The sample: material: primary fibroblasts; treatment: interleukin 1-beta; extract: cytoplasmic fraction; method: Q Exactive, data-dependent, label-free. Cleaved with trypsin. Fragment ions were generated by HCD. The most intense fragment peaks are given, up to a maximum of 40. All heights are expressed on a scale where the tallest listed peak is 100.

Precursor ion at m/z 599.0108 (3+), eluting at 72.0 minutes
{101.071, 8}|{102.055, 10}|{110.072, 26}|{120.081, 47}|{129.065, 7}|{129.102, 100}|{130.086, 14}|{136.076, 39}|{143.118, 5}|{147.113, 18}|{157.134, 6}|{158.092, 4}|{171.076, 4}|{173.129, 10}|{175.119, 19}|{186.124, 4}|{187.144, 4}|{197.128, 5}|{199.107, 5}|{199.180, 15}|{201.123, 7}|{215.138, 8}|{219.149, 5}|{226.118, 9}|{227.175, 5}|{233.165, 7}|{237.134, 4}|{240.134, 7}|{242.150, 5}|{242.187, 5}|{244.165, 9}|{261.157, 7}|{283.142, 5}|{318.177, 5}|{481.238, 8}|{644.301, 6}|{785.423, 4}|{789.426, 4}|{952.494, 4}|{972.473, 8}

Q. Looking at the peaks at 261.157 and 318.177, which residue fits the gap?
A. For a gap of 57.020, the match is glycine (G), with residue mass 57.021.

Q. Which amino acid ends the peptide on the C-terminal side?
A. That is lysine (K).

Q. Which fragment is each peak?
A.
ion	m/z
y1-H2O+	129.10
immonium Y	136.08
y1+	147.11
a2+	199.18
y1-NH3+	130.09
immonium E	102.06
y8+	972.47
immonium Q	101.07
y4+	481.24
y2+	261.16
y5+	644.30
y3+	318.18
b2+	227.18

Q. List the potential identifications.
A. ILKLQQVAEKYYGNK
Confidence: near certain

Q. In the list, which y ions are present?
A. y1, y2, y3, y4, y5 and y8.

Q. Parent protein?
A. UDP-N-acetylhexosamine pyrophosphorylase (UAP1, Q16222), residues 143 to 157.

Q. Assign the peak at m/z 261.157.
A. m/z 261.157 corresponds to y2+, i.e. the last 2 residues (NK), charge 1+.